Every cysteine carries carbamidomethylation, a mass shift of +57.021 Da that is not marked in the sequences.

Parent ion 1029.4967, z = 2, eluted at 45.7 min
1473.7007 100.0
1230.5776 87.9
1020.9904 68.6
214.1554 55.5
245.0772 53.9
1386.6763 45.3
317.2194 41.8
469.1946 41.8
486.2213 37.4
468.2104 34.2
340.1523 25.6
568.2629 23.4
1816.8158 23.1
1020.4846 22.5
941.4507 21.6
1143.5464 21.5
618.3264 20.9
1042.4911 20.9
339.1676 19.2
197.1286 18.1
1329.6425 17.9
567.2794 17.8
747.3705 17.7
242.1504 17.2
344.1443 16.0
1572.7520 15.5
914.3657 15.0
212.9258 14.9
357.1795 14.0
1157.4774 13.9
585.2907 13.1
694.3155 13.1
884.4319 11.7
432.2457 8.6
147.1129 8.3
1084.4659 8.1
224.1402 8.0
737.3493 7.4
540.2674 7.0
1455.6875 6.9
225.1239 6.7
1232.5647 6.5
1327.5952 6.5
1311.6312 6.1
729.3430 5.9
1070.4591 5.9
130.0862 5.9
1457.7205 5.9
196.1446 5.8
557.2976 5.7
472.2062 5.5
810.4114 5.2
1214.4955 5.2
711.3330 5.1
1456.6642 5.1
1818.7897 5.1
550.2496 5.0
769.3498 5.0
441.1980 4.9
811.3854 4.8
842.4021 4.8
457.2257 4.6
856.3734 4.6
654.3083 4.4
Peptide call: QIDEVSGVSTTGHEWDGIK, probability 0.99
Calculated monoisotopic mass: 2056.9702 Da
Matched intensity: 84%
From protein: Cbb3-type cytochrome c oxidase subunit (ccoP, Q57F00)
Location: 5-23
Residues whose order the peaks leave open: Q1-I2, G17-I18
Interpreted peaks: y1 (147.1129), y3 (317.2194), y4 (432.2457), y5 (618.3264), y6 (747.3705), y7 (884.4319), y8 (941.4507), y9 (1042.4911), y10 (1143.5464), y11 (1230.5776), y12 (1329.6425), y13 (1386.6763), y14 (1473.7007), y14(2+) (737.3493), y15 (1572.7520), b2 (242.1504), b3 (357.1795), b4 (486.2213), b5 (585.2907), b7 (729.3430), b13 (1311.6312), y1-NH3 (130.0862), y14-H2O (1455.6875), y14-NH3 (1456.6642), y16-H2O(2+) (842.4021), b2-H2O (224.1402), b2-NH3 (225.1239), b3-H2O (339.1676), b3-NH3 (340.1523), b4-H2O (468.2104), b4-NH3 (469.1946), b5-H2O (567.2794), b5-NH3 (568.2629), b6-H2O (654.3083), b7-H2O (711.3330), b8-H2O (810.4114), b8-NH3 (811.3854), a2 (214.1554), a5 (557.2976), p-H2O(2+) (1020.4846), p-NH3(2+) (1020.9904), internal DE (245.0772), internal DEV (344.1443)

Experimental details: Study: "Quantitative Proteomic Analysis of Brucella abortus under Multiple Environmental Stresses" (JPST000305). Biological source: Brucella abortus. The proteins underwent trypsin digestion. Mass spectrometer used: Q Exactive.